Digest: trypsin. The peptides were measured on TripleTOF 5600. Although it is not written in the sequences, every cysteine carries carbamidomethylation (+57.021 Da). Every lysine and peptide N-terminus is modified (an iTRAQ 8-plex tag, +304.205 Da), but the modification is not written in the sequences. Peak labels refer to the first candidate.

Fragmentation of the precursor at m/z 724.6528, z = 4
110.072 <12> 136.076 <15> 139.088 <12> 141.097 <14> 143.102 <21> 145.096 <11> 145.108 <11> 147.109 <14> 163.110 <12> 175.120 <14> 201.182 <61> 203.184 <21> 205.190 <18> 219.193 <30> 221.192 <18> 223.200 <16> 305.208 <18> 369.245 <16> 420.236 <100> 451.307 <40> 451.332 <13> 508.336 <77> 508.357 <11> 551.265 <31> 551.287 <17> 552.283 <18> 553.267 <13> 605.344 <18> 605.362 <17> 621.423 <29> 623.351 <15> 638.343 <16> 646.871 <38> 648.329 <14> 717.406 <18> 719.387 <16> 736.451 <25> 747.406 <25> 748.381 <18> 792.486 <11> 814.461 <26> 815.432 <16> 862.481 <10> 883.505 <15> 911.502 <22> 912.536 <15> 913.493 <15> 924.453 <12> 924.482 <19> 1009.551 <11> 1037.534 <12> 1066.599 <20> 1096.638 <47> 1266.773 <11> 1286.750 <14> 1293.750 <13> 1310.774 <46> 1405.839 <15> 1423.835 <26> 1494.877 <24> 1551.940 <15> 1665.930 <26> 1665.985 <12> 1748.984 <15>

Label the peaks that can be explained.
305.208 whole tag, 451.307 y1, 508.336 y2, 605.362 b5²⁺, 621.423 y3, 646.871 b6-H2O²⁺, 736.451 y4, 883.505 y5, 1066.599 y7-NH3, 1096.638 b4, 1293.750 b6-NH3, 1310.774 b6, 1405.839 b7-H2O, 1423.835 b7, 1494.877 b8, 1551.940 b9, 1665.985 b10, 1748.984 b11-CH4SO

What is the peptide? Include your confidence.
- KTEEITLAGNM(ox)LSFDIGK [firm, 99%]

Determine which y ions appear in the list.
y1, y2, y3, y4 and y5.

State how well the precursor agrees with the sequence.
m/z (calc) = 724.6621; error = -12.8 ppm.

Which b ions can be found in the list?
b4, b5, b6, b7, b8, b9 and b10.